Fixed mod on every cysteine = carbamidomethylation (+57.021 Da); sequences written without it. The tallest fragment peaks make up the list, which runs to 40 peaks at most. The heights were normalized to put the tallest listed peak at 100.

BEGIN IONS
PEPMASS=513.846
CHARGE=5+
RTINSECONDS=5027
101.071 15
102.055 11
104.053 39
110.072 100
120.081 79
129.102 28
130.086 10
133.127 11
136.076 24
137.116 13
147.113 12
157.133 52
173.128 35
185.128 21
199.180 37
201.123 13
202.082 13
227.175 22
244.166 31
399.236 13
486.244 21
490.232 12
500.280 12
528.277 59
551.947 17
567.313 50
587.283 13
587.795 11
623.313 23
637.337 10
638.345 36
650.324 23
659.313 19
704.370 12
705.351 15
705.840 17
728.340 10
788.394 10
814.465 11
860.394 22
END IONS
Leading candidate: RLEEMSNMFQSSGVQHHPPEPK
Probability: 90%
Calculated mass: 2564.1900 Da
Matched intensity: 60%
Cleavages seen: 9 of 21
Protein match: StAR-related lipid transfer protein 7, mitochondrial (STARD7, Q9NQZ5)
Protein's organism: Homo sapiens
Neutral mass: 2564.194 Da
Ion assignments: {"y(1)+": 147.113, "y(2)+": 244.166, "y(5)+": 567.313, "y(6)+": 704.370, "y(12)++": 650.324, "b(3)+": 399.236, "b(4)+": 528.277, "b(5)+": 659.313, "b(7)+": 860.394, "y(1)-H2O+": 129.102, "y(1)-NH3+": 130.086, "y(13)-H2O++": 705.351, "y(13)-NH3++": 705.840, "b(6)-H2O+": 728.340, "a(4)+": 500.280, "internal-SN": 202.082, "Q immonium": 101.071, "E immonium": 102.055, "M immonium": 104.053, "H immonium": 110.072, "F immonium": 120.081}

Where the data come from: The sample analysed here came from Homo sapiens. Sample conditions: material: cultured cells; method: SILAC triplex (light, medium, heavy), Q Exactive HCD DDA; mixed cell types: embryonic stem cells, embryonic stem cell-derived MSC, bone marrow-derived MSC; extract: cytosolic protein fraction; fraction: 7. Digestion was done with trypsin. Ion dissociation was performed by HCD.